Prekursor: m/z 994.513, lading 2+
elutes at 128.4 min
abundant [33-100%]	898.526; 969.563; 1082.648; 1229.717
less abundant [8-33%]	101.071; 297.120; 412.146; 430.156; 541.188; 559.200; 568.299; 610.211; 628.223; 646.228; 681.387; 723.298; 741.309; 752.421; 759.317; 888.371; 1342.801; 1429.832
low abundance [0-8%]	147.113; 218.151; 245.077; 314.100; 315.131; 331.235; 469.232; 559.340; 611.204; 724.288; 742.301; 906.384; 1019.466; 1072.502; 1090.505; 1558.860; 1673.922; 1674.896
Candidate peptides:
1. EGQDESIFLAPLEEVLAK 0.99
Mods: none
Share of listed intensity explained: 89%
Interpreted peaks: imm Q 101.071; y1 147.113; y2 218.151; int DE 245.077; b3-H2O 297.120; b3 315.131; y3 331.235; b4-H2O 412.146; b4 430.156; int PLEE 469.232; b5-H2O 541.188; b5 559.200; y5 559.340; int PLEEV 568.299; b6-H2O 628.223; b6 646.228; int PLEEVL 681.387; b7-H2O 741.309; b7 759.317; b8-H2O 888.371; y8 898.526; b8 906.384; y9 969.563; b9 1019.466; b10-H2O 1072.502; y10 1082.648; b10 1090.505; y11 1229.717; y12 1342.801; y13 1429.832; y14 1558.860

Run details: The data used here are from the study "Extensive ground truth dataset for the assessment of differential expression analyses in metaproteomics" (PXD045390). Protease for the digest: trypsin. Recorded with HCD fragmentation (instrument: Orbitrap Exploris 480).